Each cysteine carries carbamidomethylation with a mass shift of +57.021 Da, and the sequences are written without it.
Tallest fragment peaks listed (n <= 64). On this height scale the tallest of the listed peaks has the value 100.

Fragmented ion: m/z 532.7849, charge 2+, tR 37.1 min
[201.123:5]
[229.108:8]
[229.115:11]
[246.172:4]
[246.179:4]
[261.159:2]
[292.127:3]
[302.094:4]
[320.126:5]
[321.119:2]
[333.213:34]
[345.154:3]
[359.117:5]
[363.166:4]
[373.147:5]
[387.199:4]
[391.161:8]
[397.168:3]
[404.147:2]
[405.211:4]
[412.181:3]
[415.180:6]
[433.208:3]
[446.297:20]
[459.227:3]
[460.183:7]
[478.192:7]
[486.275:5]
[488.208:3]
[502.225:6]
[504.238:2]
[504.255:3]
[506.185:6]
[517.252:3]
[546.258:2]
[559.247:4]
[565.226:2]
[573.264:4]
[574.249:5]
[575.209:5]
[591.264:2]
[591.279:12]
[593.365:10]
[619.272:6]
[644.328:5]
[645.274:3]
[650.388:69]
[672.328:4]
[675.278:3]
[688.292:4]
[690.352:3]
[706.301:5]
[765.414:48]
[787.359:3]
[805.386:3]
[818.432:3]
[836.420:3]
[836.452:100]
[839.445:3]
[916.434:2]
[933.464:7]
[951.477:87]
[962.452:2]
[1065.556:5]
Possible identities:
#1 LDADGFLSVK [confident, 99%]
Mods: none
Monoisotopic mass: 1063.5550 Da
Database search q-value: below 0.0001
Protein: DNA topoisomerase 4 subunit B (parE, O54479)
Organism: Caulobacter vibrioides
Measured neutral mass: 1063.555 Da
Stretches of unproven order: V9-K10
Fragment annotation:
a2	201.123
b2	229.115
y2	246.179
internal FL	261.159
internal DGF	320.126
y3	333.213
internal DADG	359.117
internal ADGF	391.161
b4-H2O	397.168
internal GFLS	405.211
b4	415.180
internal DGFL	433.208
y4	446.297
a6	591.279
y5	593.365
b6	619.272
y6	650.388
y7	765.414
y8	836.452
y9-H2O	933.464
y9	951.477

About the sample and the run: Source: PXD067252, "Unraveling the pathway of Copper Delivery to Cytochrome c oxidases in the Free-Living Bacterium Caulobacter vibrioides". The biological material was derived from Caulobacter vibrioides NA1000. Experimental condition: strain: NA1000; material: whole cells. Proteins were subjected to digestion with trypsin. The mass spectrometer used for acquisition was timsTOF Pro.